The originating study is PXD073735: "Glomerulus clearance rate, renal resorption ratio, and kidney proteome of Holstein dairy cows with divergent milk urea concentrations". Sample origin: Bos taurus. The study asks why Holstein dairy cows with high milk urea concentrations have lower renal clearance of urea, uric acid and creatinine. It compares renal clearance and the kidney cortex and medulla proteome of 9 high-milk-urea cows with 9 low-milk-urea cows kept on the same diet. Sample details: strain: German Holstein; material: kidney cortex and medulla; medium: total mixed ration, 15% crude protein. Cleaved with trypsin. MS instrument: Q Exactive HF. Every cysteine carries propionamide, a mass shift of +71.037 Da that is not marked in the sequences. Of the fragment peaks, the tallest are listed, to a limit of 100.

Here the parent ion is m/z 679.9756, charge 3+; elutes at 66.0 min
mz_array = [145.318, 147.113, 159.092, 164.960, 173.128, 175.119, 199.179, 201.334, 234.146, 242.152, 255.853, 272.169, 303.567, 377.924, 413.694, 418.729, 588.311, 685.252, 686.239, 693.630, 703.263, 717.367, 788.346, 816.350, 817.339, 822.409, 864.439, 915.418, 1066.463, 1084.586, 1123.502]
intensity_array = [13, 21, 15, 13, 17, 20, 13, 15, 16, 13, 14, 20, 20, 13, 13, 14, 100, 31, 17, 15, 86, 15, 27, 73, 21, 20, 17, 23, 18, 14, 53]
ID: DRDDNSIVGSDFEPWASK
Probability: 90%
Not ruled out: nothing close
Modified residues: none | Elemental formula: C87H128N24O33 | Theoretical neutral mass: 2036.9076 Da | Explained intensity: 60% | From protein: VPS35 endosomal protein-sorting factor-like (VPS35L, A0ABI0NJF3) | Protein positions: 103-120 | Species: Bos taurus | Neutral mass: 2036.905 Da | Residues the ladder does not order: D1-S6, G9-D11, P14-A16
Identified fragments: y1 (147.113); y2 (234.146); y5 (588.311); y6 (717.367); y7 (864.439); y10 (1123.502); b6 (703.263); b7 (816.350); b8 (915.418); b6-H2O (685.252); b6-NH3 (686.239); immonium W (159.092)